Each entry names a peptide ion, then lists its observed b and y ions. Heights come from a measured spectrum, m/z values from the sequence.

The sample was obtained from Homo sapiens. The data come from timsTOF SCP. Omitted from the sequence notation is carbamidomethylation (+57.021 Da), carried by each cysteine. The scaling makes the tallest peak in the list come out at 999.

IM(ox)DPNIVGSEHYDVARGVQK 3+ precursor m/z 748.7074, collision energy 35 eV
261.13 586 b2
376.15 633 b3
473.21 593 b4
586.81 779 y10^2
587.25 599 b5
605.28 999 b11^2
658.40 246 y6
686.81 653 b12^2
700.33 500 b6
723.36 526 y13^2
744.33 413 b13^2
757.47 386 y7
772.89 606 y14^2
799.40 533 b7
886.46 546 y16^2
907.43 440 b16^2
934.98 666 y17^2
992.50 553 y18^2
1035.56 346 y9
1066.02 626 y19^2
1209.56 360 b11

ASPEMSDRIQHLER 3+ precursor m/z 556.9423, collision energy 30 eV
417.25 500 y3
533.79 75 y8^2
554.30 424 y4
558.26 999 b10^2
577.31 546 y9^2
642.83 819 y10^2
682.36 267 y5
707.35 720 y11^2
747.85 610 b13^2
755.88 587 y12^2
799.39 529 y13^2

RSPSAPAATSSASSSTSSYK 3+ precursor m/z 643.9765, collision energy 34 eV
298.66 678 b6^2
310.18 219 y2
334.18 269 b7^2
369.70 303 b8^2
397.21 215 y3
420.22 545 b9^2
428.23 237 b4
484.24 192 y4
499.26 798 b5
546.25 108 y11^2
585.29 310 y5
586.29 172 b13^2
667.35 423 b7
672.32 430 y6
673.32 151 b15^2
716.33 242 y15^2
723.84 278 b16^2
738.39 999 b8
759.35 93 y7
839.44 145 b9
846.38 427 y8
917.42 156 y9
926.47 97 b10
1004.45 172 y10
1013.50 172 b11
1091.49 240 y11
1171.57 20 b13
1192.53 158 y12

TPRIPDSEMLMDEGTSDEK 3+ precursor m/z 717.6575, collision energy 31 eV
448.73 895 b8^2
478.21 919 y4
506.20 975 y9^2
514.25 815 b9^2
570.79 983 b10^2
628.26 791 y11^2
636.28 871 y6
636.31 663 b11^2
680.37 424 b6
693.82 999 b12^2
765.33 863 y7
880.35 424 y8
896.45 887 b8
1011.39 408 y9
1027.49 616 b9
1124.48 671 y10

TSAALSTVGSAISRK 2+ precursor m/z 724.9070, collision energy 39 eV
260.12 400 b3
303.21 120 y2
331.16 999 b4
390.25 222 y3
444.25 559 b5
503.33 381 y4
531.28 203 b6
574.37 436 y5
632.33 410 b7
661.40 360 y6
718.42 672 y7
731.39 330 b8
788.41 298 b9
817.49 694 y8
875.45 440 b10
918.54 407 y9
1005.57 599 y10
1118.65 200 y11
1189.69 225 y12
1260.73 247 y13
1347.76 84 y14

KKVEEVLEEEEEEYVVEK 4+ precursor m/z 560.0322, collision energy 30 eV
276.16 472 y2
307.68 458 b5^2
356.27 356 b3
375.22 999 y3
413.76 385 b7^2
474.29 320 y4
478.28 410 b8^2
485.31 247 b4
542.80 552 b9^2
607.32 665 b10^2
614.35 225 b5
637.36 316 y5
671.84 258 b11^2
713.42 251 b6
736.36 592 b12^2
766.40 294 y6
826.50 287 b7
882.41 309 b14^2
895.44 400 y7
955.55 327 b8
981.48 254 b16^2
1024.48 164 y8
1084.59 84 b9
1213.63 145 b10

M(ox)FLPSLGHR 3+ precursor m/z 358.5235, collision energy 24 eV
295.11 770 b2
312.18 412 y2
333.69 999 y6^2
369.20 709 y3
408.20 297 b3
482.28 324 y4
569.32 479 y5
666.37 614 y6

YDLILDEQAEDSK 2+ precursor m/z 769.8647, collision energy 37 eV
279.10 680 b2
392.18 465 b3
505.27 853 b4
549.25 629 y5
806.35 921 y7
862.42 999 b7
921.38 336 y8

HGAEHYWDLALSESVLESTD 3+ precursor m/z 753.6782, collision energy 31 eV
451.17 674 y4
498.70 114 b8^2
532.23 999 b5
564.25 325 y5
590.76 519 b10^2
647.30 502 b11^2
690.82 599 b12^2
755.34 634 b13^2
798.86 531 b14^2
848.39 777 b15^2
881.37 228 b7
904.93 480 b16^2
966.43 394 y9
969.46 491 b17^2
1012.97 445 b18^2

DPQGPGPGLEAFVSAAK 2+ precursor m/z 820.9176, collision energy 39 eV
218.15 669 y2
376.22 974 y4
398.17 500 b4
475.29 847 y5
552.24 576 b6
693.39 999 y7
822.44 474 y8
1019.48 398 b11
1243.67 381 y13

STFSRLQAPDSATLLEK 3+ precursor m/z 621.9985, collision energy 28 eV
336.16 242 b3
410.72 558 b7^2
446.24 519 b8^2
487.26 999 y9^2
502.32 267 y4
522.78 416 y10^2
579.29 359 b5
595.79 451 b11^2
603.37 195 y5
674.41 281 y6
692.37 430 b6
721.40 451 y13^2
761.44 181 y7
764.92 334 y14^2
820.43 71 b7
838.45 512 y15^2
876.47 188 y8
888.98 231 y16^2
891.47 228 b8
973.52 316 y9
1044.56 256 y10